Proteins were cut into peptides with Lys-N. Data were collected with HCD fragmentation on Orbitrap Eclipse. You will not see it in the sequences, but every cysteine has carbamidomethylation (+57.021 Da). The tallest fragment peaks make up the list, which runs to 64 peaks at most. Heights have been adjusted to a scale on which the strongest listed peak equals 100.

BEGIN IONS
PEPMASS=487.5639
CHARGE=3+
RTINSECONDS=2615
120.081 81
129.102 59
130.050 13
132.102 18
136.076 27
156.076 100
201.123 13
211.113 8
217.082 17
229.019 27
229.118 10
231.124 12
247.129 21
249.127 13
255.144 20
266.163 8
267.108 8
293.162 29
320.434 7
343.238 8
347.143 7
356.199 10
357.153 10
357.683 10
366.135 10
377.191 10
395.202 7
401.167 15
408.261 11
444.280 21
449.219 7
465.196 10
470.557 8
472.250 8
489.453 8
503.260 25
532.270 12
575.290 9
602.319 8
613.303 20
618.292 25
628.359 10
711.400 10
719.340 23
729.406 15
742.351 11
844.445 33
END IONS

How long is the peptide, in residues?
It has 12 residues.

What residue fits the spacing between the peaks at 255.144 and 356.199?
The residue matching the gap of 101.055 is threonine (T), residue mass 101.048.

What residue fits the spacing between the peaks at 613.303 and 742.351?
Observed 129.048, residue mass 129.043, matched to glutamate (E).

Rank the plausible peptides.
1. KHEAFETDFTVH: 99%

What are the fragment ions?
156.076 y1; 120.081 imm F; 618.292 y5; 503.260 y4; 719.340 y6; 255.144 y2; 613.303 b5; 217.082 TD internal; 201.123 TV internal; 742.351 b6; 356.199 y3; 465.196 TDFT internal; 377.191 b3-18; 266.163 b2; 267.108 HE internal; 395.202 b3; 449.219 b4-17

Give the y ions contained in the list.
y1, y2, y3, y4, y5 and y6.

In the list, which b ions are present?
b2, b3, b5 and b6.

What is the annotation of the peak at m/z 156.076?
m/z 156.076: y1, the last residue (H), charge 1+.